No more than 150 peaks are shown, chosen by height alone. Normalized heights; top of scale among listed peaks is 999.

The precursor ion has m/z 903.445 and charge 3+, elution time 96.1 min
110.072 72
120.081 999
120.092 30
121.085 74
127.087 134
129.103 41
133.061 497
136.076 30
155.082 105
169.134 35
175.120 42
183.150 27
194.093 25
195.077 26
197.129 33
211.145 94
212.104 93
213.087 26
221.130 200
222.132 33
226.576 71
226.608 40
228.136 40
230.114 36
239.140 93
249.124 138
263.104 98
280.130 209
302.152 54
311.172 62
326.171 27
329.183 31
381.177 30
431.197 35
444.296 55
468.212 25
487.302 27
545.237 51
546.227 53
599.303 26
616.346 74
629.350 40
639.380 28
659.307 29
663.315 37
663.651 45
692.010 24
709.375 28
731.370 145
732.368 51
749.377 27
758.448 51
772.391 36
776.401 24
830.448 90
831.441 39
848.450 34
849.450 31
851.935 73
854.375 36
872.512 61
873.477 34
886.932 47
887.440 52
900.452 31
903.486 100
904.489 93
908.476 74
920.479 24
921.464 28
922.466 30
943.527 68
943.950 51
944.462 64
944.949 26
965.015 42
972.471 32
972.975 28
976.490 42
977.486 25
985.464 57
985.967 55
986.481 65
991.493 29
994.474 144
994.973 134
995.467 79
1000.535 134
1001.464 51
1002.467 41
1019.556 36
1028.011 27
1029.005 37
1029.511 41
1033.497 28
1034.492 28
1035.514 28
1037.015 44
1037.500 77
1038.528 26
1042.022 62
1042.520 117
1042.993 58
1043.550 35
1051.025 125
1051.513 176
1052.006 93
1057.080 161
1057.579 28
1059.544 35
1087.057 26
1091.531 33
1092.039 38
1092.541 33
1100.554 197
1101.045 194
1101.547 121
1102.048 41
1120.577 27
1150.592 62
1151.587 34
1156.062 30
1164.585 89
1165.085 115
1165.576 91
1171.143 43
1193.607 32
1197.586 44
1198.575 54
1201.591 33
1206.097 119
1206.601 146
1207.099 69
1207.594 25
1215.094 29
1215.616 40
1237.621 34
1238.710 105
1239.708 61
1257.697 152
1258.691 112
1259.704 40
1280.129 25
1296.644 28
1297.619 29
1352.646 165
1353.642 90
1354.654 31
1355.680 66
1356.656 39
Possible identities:
1) GPFEN(deam)LLQHLSDPWHNTIVQTFN | 0.95
Modifications: deamidation on N5; Formula: C124H178N32O37; Monoisotopic mass: 2707.3031 Da; Explained intensity: 53%; Observed mass: 2707.313 Da; Order not fixed by the main ion series: G1-P2, P13-H15
Peak labels:
immonium F: 120.081
y1: 133.061
y2: 280.130
internal TF-CO: 221.130
b19^2: 1100.554
b12: 1352.646
b21-H2O^2+i: 1206.601
b17^2: 994.474
internal TF: 249.124
b17^2+i: 994.973
a2: 127.087
b18^2: 1051.025
b21-H2O^2: 1206.097
b18-NH3^2: 1042.520
b20^2+i: 1165.085
b2: 155.082
y2-NH3: 263.104
internal QT-H2O: 212.104
b12+i: 1353.642
b20^2: 1164.585
b17^2+2i: 995.467
b9: 1037.500
immonium F+i: 121.085
immonium H: 110.072
b21-H2O^2+2i: 1207.099
b10: 1150.592
b18-H2O^2: 1042.022
internal NTI-H2O: 311.172
b17-H2O^2: 985.464
b17-H2O^2+i: 985.967
b3: 302.152
b5: 546.227
b15^2+i: 887.440
b16^2: 943.950
b15^2: 886.932
internal VQ: 228.136
y11: 1356.656
b19-H2O^2+i: 1092.039
b7: 772.391
internal QT: 230.114
b4: 431.197
b11: 1237.621
b10+i: 1151.587
internal TF-CO+i: 222.132
b19-H2O^2: 1091.531
b19-H2O^2+2i: 1092.541
b8: 900.452
internal NTI: 329.183
b12+2i: 1354.654
b20-NH3^2: 1156.062
y3: 381.177
b6: 659.307
b21^2: 1215.094
internal PWHNTI: 749.377
internal DP: 213.087
b21-H2O^2+3i: 1207.594
b22-NH3^2: 1280.129

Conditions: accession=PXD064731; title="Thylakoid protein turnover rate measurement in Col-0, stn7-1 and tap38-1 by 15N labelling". The sample was sourced from Arabidopsis thaliana. Conditions of this sample: strain: Col-0; genotype: wild type; treatment: 15N metabolic labelling. Digestion was done with trypsin. The measurements used Orbitrap Exploris 240 as the mass spectrometer and HCD for fragmentation.